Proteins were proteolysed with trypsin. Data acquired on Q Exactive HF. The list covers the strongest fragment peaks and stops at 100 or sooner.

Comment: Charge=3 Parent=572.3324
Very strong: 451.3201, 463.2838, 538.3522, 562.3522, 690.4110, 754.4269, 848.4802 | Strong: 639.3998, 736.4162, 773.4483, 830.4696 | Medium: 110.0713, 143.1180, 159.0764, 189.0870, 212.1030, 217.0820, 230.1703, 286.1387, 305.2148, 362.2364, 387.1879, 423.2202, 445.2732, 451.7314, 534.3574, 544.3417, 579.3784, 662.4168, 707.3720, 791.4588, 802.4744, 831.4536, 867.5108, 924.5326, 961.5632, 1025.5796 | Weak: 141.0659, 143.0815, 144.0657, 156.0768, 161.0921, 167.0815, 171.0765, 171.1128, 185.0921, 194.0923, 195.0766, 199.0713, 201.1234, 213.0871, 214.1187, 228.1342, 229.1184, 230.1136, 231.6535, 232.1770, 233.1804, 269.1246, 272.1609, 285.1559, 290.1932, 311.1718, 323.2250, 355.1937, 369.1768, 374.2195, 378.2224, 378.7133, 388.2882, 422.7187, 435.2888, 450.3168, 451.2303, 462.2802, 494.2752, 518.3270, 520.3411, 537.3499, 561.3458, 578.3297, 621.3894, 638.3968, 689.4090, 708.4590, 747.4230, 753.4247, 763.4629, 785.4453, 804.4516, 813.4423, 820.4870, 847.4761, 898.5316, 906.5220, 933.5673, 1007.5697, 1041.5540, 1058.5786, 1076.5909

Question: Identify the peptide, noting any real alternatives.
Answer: [+304.2071]-GTVQTGLDTSK[+304.2071] (prob. 99%)

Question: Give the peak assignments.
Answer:
141.0659 → internal TG-H2O
143.1180 → internal GL-CO
159.0764 → internal TG
161.0921 → internal TS-CO
171.0765 → internal TS-H2O
171.1128 → internal GL
189.0870 → internal TS
199.0713 → internal DT-H2O
201.1234 → internal TV
212.1030 → internal QT-H2O
217.0820 → internal DT
228.1342 → internal VQ
229.1184 → internal LD
230.1136 → internal QT
272.1609 → internal TGL
286.1387 → internal GLD
305.2148 → cleaved tag
362.2364 → b1
387.1879 → internal TGLD
435.2888 → a2
445.2732 → b2-H2O
451.3201 → y1
463.2838 → b2
520.3411 → y2-H2O
534.3574 → a3
538.3522 → y2
544.3417 → b3-H2O
562.3522 → b3
621.3894 → y3-H2O
639.3998 → y3
662.4168 → a4
690.4110 → b4
736.4162 → y4-H2O
754.4269 → y4
763.4629 → a5
773.4483 → b5-H2O
791.4588 → b5
820.4870 → a6
830.4696 → b6-H2O
831.4536 → b6-NH3
848.4802 → b6
867.5108 → y5
906.5220 → y6-H2O
924.5326 → y6
933.5673 → a7
961.5632 → b7
1007.5697 → y7-H2O
1025.5796 → y7
1058.5786 → b8-H2O
1076.5909 → b8

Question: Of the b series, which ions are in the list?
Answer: b1, b2, b3, b4, b5, b6, b7 and b8.